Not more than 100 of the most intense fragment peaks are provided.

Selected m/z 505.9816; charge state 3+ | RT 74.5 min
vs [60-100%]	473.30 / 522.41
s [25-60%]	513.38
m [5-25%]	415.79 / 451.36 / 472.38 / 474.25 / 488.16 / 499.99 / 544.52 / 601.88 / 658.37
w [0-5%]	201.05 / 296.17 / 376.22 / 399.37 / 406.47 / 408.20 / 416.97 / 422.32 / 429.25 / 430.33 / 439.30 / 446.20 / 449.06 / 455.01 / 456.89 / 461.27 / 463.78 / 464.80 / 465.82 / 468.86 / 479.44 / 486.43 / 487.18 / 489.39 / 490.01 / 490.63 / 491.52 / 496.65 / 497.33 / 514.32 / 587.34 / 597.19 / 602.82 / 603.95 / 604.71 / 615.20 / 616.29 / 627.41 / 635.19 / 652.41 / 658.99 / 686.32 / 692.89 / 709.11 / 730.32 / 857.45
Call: VTLDWAK[TMT6plex]PK[TMT6plex], probability 0.99
Modifications: a TMT 6/10/11-plex tag on K7 and a TMT 6/10/11-plex tag on K9; Molecular formula: C66[13C]8H120N14[15N]2O17; Theoretical neutral mass: 1514.9226 Da; Matched intensity: 79%; Bonds covered: 6 of 8; Source protein: Nucleolin (NCL, P19338); Residues: 640-648; Protein's organism: Homo sapiens; Order not fixed by the main ion series: V1-T2, P8-K9
Fragment assignments: [(415.79, "y_3^2"), (429.25, "b_4"), (430.33, "b_4 M+1"), (439.30, "y_7^3"), (451.36, "y_4^2"), (473.30, "y_2"), (474.25, "y_2 M+1"), (499.99, "precursor-18^3"), (513.38, "b_7-18^2"), (522.41, "b_7^2"), (544.52, "y_5^2"), (601.88, "y_6^2"), (615.20, "b_5"), (616.29, "b_5 M+1"), (658.37, "y_7^2"), (686.32, "b_6")]

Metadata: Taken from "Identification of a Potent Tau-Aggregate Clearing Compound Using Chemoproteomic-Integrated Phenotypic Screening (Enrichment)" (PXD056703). Sampled organism(s): Homo sapiens. Sample details: strain: SH-SY5Y; material: cell lysate; extract: streptavidin enrichment of probe-labelled proteins. The protein sample was treated with trypsin for digestion. Instrument: Orbitrap Fusion Lumos; fragmentation: CID. Expect fragment mass errors of up to 0.5 m/z.